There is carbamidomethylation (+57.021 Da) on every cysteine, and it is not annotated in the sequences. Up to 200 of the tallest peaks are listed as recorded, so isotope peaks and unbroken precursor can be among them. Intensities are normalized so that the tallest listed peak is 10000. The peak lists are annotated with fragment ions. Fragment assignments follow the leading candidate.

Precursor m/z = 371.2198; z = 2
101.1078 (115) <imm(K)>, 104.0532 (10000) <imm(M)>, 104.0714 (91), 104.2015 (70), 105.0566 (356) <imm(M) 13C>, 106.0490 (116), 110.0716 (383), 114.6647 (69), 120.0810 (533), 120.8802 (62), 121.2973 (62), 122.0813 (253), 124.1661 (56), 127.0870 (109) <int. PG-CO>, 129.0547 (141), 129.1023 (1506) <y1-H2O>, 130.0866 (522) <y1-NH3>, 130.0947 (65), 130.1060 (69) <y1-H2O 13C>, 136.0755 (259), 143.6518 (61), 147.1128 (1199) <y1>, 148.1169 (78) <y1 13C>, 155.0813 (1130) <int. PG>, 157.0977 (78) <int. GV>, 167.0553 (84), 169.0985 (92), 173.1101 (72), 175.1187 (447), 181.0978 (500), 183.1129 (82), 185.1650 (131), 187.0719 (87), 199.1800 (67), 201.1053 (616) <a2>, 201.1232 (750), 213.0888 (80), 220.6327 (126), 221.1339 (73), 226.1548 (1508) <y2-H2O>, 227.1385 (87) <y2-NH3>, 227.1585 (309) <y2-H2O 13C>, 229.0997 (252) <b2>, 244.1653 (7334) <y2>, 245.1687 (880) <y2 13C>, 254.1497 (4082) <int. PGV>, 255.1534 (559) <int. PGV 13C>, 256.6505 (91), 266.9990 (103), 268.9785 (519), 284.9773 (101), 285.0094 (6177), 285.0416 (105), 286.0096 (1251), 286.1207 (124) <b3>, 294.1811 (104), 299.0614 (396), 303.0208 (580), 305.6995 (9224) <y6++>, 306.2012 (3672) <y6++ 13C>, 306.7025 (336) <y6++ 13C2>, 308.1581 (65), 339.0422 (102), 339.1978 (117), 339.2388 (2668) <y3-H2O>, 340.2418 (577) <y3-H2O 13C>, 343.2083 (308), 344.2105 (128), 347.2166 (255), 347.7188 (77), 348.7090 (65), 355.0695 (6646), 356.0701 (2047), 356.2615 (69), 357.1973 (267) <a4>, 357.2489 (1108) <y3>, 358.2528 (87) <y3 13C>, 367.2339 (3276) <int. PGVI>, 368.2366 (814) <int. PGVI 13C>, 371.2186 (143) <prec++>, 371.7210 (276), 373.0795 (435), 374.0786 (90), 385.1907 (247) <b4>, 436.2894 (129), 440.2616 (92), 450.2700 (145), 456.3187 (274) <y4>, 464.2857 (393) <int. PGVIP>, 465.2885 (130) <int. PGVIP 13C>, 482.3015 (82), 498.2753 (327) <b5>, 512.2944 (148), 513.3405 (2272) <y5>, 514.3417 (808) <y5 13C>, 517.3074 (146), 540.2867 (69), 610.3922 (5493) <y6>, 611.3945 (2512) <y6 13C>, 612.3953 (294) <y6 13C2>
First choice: MPGVIPK, secure, 99%
Modifications: none | Calculated monoisotopic mass: 740.4255 Da | Mass error: -0.6 ppm | Explained intensity: 72% | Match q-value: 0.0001 | Observed mass: 740.425 Da

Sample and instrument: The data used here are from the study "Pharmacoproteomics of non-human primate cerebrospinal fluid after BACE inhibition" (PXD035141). Species sampled: Macaca mulatta. The sample: material: cerebrospinal fluid. Protein digestion was performed with trypsin. MS2 spectra: HCD, acquired on Q Exactive.